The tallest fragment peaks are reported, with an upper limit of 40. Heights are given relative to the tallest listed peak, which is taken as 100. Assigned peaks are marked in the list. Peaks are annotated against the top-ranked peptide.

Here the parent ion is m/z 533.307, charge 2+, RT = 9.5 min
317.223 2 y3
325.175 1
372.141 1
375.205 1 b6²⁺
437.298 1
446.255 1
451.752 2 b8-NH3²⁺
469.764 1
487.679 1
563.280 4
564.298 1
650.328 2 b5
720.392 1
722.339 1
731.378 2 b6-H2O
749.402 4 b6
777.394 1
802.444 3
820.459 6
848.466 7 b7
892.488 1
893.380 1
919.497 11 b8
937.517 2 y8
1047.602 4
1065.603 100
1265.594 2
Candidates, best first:
  KRYDSVVAK | high, 99%
Modified residues: none
Theoretical neutral mass: 1064.5978 Da
Explained intensity: 20%
Bonds covered: 5 of 8

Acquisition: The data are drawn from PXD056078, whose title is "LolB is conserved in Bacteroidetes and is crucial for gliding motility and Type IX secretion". The specimen is from Flavobacterium johnsoniae. The digest was prepared with trypsin. Acquisition was done on timsTOF Pro.